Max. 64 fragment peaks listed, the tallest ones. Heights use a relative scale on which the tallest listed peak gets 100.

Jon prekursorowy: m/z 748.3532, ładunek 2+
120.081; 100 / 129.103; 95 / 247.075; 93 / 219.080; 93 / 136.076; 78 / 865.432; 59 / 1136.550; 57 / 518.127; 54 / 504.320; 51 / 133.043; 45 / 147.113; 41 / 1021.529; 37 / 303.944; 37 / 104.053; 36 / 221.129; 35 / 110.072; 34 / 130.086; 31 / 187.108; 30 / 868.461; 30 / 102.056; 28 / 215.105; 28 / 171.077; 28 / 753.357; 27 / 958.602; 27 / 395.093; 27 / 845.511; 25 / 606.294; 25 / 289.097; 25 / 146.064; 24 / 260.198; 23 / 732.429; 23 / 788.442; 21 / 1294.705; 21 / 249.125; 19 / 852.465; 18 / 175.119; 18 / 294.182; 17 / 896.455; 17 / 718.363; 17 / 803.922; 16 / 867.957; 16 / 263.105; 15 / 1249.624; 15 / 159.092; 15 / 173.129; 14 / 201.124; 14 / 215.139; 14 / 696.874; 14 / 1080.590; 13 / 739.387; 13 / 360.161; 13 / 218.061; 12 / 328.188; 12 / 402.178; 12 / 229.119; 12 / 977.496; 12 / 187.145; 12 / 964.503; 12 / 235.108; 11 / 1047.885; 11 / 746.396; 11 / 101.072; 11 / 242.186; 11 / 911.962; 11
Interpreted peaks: 147.113 y(1)+, 718.363 y(6)+, 865.432 y(7)+, 964.503 y(8)+, 1021.529 y(9)+, 1136.550 y(10)+, 1249.624 y(11)+, 247.075 b(2)+, 360.161 b(3)+, 129.103 y(1)-H2O+, 130.086 y(1)-NH3+, 219.080 a(2)+, 328.188 int(DLV), 102.056 immonium E, 104.053 immonium M, 120.081 immonium F
Peptide call: DMLDGVFDDLVEK
Match probability: 0.99
Other contenders: none
PTMs: none | Molecular formula: C65H102N14O24S | Calculated mass: 1494.6912 Da | Bond coverage: 7 of 12 | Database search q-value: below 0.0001 | Source protein: Caspase-12 (Casp12, O08736) | Taxon: Mus musculus | Residues whose order the peaks leave open: D1-M2, D8-E12
Likely also present: TFC[+57.0215]QLILDPIFK (2+), giving 249.125 b(2)+, 294.182 y(2)+, 504.320 y(4)+, 732.429 y(6)+, 845.511 y(7)+, 958.602 y(8)+

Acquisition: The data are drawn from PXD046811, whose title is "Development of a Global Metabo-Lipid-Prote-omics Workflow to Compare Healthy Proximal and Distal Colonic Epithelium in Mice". Sample organism: Mus musculus. Sample conditions: genotype: wild type; health: healthy. Digestion enzyme: trypsin. The instrument in this experiment was Q Exactive HF-X; ions were fragmented by HCD.